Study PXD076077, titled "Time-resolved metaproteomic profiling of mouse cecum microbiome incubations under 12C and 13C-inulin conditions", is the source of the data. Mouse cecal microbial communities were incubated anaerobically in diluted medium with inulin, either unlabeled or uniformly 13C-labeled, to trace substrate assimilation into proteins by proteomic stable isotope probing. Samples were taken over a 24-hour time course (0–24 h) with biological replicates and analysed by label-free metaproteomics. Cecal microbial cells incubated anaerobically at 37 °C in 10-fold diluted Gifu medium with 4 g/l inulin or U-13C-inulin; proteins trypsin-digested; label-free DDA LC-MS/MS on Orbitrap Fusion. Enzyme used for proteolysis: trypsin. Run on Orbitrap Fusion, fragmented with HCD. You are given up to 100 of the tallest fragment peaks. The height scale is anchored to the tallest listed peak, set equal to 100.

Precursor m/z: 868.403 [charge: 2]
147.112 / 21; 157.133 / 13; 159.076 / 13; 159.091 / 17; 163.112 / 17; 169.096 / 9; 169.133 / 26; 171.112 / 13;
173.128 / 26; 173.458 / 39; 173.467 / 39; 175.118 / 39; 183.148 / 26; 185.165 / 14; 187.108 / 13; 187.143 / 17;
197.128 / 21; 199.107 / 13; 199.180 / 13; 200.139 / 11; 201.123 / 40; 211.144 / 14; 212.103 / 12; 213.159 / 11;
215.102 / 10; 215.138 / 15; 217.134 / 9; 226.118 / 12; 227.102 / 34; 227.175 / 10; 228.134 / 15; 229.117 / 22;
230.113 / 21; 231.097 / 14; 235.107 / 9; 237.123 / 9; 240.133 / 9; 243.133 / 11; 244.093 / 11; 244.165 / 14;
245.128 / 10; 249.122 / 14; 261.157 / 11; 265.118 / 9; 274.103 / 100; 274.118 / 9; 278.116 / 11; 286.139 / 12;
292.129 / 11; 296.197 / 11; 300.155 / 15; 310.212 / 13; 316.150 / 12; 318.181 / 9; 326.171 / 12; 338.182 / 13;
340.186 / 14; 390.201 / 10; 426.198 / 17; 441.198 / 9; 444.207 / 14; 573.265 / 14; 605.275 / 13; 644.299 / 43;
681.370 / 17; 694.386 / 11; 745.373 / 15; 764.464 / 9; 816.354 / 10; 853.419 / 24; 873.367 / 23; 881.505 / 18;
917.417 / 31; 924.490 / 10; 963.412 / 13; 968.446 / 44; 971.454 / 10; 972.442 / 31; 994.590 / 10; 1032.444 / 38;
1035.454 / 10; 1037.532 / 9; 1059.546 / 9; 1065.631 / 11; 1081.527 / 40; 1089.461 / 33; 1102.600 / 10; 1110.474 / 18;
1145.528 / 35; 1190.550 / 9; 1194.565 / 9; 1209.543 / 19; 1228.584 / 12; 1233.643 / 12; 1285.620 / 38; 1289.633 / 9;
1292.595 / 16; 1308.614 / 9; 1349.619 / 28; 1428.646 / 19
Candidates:
- TGDLGFLDGDM(ox)LFYR (prob. 0.99)
Formula: C78H114N18O25S | Bonds covered: 10 of 14 | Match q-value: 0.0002 | Order taken from the database: T1-G2, G9-D10, M11-F13
Peaks accounted for: b3 (274.103), y8-CH4SO (968.446), y9-CH4SO (1081.527), y1 (175.118), y11-CH4SO (1285.620), y8 (1032.444), y9 (1145.528), y7 (917.417), y11 (1349.619), y7-CH4SO (853.419), b5-H2O (426.198), y5-CH4SO (681.370), y10 (1292.595), y5 (745.373), b5 (444.207), y9 2+ (573.265), y2 (338.182), b2 (159.076), int(GDL) (286.139), int(LGF) (318.181)